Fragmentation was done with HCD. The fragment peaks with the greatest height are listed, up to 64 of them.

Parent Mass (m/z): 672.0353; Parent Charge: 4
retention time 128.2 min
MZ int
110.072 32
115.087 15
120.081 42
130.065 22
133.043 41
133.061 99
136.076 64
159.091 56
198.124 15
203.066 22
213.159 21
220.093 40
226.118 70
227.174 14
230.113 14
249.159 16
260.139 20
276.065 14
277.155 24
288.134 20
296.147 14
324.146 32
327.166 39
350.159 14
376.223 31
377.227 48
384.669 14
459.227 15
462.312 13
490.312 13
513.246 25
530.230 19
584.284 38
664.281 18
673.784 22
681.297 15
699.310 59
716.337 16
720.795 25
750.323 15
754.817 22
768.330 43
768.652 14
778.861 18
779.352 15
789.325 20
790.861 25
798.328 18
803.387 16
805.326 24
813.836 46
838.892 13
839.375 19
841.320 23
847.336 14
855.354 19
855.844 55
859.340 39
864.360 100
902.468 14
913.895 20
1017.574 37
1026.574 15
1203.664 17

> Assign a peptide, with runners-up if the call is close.
PQTWADC(cam)VTWAC(cam)HHWHTQYSN
Confidence in the match: secure
Other contenders: none close

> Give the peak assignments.
  110.072 immonium H
  133.043 immonium C(cam)
  133.061 y1
  136.076 immonium Y
  159.091 immonium W
  198.124 a2
  203.066 y2-NH3
  220.093 y2
  226.118 b2
  230.113 QT internal
  260.139 TW-CO internal
  276.065 DC(cam) internal
  288.134 TW internal
  324.146 HW internal
  327.166 b3
  513.246 b4
  584.284 b5
  681.297 b6-H2O
  699.310 b6
  720.795 y11^2
  768.330 b18^3
  798.328 b13-H2O^2
  805.326 y12-NH3^2
  813.836 y12^2
  855.354 y13-H2O^2
  855.844 y13-NH3^2
  859.340 b7
  864.360 y13^2
  913.895 y14^2

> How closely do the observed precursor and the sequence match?
Theoretical m/z = 672.0341, thus error = +1.8 ppm.

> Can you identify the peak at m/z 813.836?
At m/z 813.836: y12^2, corresponding to the last 12 residues (WACHHWHTQYSN), charge 2+.